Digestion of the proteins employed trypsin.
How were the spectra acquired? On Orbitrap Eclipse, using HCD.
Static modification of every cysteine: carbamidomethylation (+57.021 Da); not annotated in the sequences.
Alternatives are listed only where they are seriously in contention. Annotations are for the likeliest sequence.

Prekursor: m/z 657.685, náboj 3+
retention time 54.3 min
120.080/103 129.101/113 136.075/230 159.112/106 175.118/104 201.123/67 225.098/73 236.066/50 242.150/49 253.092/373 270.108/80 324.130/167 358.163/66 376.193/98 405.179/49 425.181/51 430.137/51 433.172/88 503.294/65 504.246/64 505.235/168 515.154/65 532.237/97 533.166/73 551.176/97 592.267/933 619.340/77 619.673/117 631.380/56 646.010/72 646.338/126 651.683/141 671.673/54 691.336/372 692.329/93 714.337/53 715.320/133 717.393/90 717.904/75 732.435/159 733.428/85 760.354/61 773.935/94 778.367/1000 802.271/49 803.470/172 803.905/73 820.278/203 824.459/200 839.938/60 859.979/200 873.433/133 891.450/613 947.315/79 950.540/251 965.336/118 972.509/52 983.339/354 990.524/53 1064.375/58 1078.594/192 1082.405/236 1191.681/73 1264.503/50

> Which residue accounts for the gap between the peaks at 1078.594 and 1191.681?
Observed difference: 113.087. Matching residue: leucine or isoleucine (L/I). Residue mass: 113.084.

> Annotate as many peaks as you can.
175.118 = y1+ +R, 503.294 = y4+ +QLS, 631.380 = y5+ +K, 732.435 = y6+ +T, 803.470 = y7+ +A, 950.540 = y8+ +F, 1078.594 = y9+ +Q, 1191.681 = y10+ +L, 717.393 = y13++ +NGA, 773.935 = y14++ +L, 824.459 = y15++ +T, 859.979 = y16++ +A, 619.340 = y17+++ +H, 253.092 = b2+ +DH, 324.130 = b3+ +A, 425.181 = b4+ +T, 225.098 = a2+, 651.683 = precursor-H2O+++, 242.150 = internal GAL, 120.080 = immonium F, 619.673 = y17+++ M+1

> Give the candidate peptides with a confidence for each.
DHATLNGALQFATKQLSR
Conf.: 0.99
Close rivals: nothing close
Probably mixed in: DSSTCPGDYVLSVSENSR (3+, m/z 658.29): 376.193 = y3+, 505.235 = y4+, 551.176 = b5+, 592.267 = y5+, 691.336 = y6+, 778.367 = y7+, 820.278 = b8+, 891.450 = y8+, 983.339 = b9+, 990.524 = y9+, 1082.405 = b10+